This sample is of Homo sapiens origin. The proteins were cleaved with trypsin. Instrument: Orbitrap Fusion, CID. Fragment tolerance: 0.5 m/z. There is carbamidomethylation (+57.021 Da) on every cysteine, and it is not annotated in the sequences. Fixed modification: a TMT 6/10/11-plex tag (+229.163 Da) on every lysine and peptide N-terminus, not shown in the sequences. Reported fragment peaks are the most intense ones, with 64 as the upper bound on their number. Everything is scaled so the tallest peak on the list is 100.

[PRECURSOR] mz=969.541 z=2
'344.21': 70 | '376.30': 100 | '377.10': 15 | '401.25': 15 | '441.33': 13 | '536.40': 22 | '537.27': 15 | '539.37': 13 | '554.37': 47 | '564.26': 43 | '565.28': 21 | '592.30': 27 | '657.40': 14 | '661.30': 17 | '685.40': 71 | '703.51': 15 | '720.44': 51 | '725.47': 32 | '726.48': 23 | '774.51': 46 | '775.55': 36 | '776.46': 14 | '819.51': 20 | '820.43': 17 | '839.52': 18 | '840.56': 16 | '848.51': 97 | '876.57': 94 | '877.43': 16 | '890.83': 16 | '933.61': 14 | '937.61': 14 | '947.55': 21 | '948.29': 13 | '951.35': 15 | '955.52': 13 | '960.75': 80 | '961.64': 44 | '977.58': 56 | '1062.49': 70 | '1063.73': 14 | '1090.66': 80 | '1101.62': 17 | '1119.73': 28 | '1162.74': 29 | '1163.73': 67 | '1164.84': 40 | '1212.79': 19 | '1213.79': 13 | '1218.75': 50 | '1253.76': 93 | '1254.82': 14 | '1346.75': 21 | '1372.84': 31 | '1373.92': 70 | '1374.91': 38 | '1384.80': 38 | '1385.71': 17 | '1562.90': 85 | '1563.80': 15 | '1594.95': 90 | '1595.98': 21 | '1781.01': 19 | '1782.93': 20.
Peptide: NPLMYLTGVQTDK (99%)
Calculated monoisotopic mass: 1937.0698 Da; Matched intensity: 64%; Bonds covered: 11 of 12; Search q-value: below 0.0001; Protein match: Integrin alpha-2 (ITGA2, P17301); Observed mass: 1937.067 Da
Identified fragments:
  344.21 b1
  376.30 y1
  377.10 y1 iso1
  441.33 b2
  536.40 b3-H2O
  554.37 b3
  592.30 y3
  657.40 a4
  685.40 b4
  703.51 y4-NH3
  720.44 y4
  819.51 y5
  848.51 b5
  876.57 y6
  877.43 y6 iso1
  933.61 a6
  960.75 precursor-H2O^2
  977.58 y7
  1062.49 b7
  1090.66 y8
  1101.62 b8-H2O
  1119.73 b8
  1218.75 b9
  1253.76 y9
  1254.82 y9 iso1
  1346.75 b10
  1384.80 y10
  1385.71 y10 iso1
  1562.90 b12
  1563.80 b12 iso1
  1594.95 y12
  1595.98 y12 iso1